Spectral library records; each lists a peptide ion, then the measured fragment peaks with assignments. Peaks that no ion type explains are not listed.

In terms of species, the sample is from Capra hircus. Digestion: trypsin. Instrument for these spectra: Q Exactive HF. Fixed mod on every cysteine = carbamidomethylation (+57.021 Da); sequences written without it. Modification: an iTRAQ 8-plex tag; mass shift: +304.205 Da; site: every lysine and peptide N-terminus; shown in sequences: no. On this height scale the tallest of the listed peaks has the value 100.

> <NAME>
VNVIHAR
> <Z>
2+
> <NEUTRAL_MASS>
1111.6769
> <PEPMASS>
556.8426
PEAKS
110.071 [100%] = imm. H
158.093 [13%] = y1-NH3
175.119 [88%] = y1
185.165 [63%] = internal VI-CO
186.122 [8%] = internal NV-CO
209.102 [29%] = internal HA
213.159 [34%] = internal VI
214.119 [19%] = internal NV
229.129 [8%] = y2-NH3
246.156 [19%] = y2
251.151 [15%] = internal IH
305.209 [12%] = whole tag
366.187 [37%] = y3-NH3
376.281 [10%] = a1
383.214 [24%] = y3
404.276 [30%] = b1
434.269 [9%] = b5²⁺
464.259 [10%] = internal NVIH
479.272 [17%] = y4-NH3
496.299 [18%] = y4
518.318 [48%] = b2
548.334 [13%] = precursor-NH3²⁺
589.390 [21%] = a3
595.370 [16%] = y5
617.386 [46%] = b3
692.384 [21%] = y6-NH3
709.409 [70%] = y6
730.471 [34%] = b4
Confidence in the match: 99%

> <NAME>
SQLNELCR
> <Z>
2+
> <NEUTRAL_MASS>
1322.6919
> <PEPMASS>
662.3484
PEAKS
112.087 [15%] = imm. R-NH3
133.043 [8%] = imm. C(cam)
158.092 [23%] = y1-NH3
175.119 [100%] = y1
318.123 [25%] = y2-NH3
339.164 [9%] = internal LNE-H2O
357.174 [8%] = internal LNE
392.239 [10%] = b1
448.234 [19%] = y3
520.298 [13%] = b2
633.377 [10%] = b3
674.286 [8%] = y5-NH3
691.325 [15%] = y5
747.432 [12%] = b4
804.410 [13%] = y6
876.459 [15%] = b5
932.470 [12%] = y7
Confidence in the match: 99%

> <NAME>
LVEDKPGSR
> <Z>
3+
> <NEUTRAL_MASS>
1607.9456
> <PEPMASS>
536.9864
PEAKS
112.087 [14%] = imm. R-NH3
155.082 [9%] = internal PG
158.093 [15%] = y1-NH3
175.119 [47%] = y1
208.617 [8%] = y4²⁺
242.113 [13%] = internal PGS
390.298 [10%] = a1
399.199 [33%] = y4-NH3
416.225 [95%] = y4
418.292 [100%] = b1
424.765 [99%] = y5²⁺
482.281 [18%] = y6²⁺
517.359 [29%] = b2
546.799 [16%] = y7²⁺
596.335 [22%] = y8²⁺
597.364 [11%] = b5²⁺
646.410 [19%] = b3
761.430 [41%] = b4
848.518 [30%] = y5
963.548 [10%] = y6
1092.614 [17%] = y7
1191.648 [17%] = y8
Confidence in the match: 99%

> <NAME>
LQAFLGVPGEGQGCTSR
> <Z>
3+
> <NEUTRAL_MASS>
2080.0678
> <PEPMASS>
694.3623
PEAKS
101.071 [9%] = imm. Q
112.087 [7%] = imm. R-NH3
127.087 [10%] = internal PG-CO
155.082 [41%] = internal PG
158.093 [7%] = y1-NH3
175.119 [30%] = y1
186.087 [5%] = internal GQ
245.127 [9%] = y2-NH3
262.152 [9%] = y2
284.124 [19%] = internal PGE
305.210 [21%] = whole tag
363.202 [6%] = y3
390.298 [13%] = a1
418.294 [59%] = b1
469.203 [7%] = internal PGEGQ
518.356 [10%] = a2
524.729 [24%] = y10²⁺
546.354 [71%] = b2
580.254 [22%] = y5
589.394 [11%] = a3
617.391 [100%] = b3
708.308 [7%] = y6
764.459 [66%] = b4
876.366 [6%] = y8-H2O
877.538 [22%] = b5
894.374 [14%] = y8
934.369 [5%] = y9-NH3
934.566 [47%] = b6
951.398 [49%] = y9
1030.421 [5%] = y10-H2O
1031.432 [11%] = y10-NH3
1048.449 [81%] = y10
Confidence in the match: 99%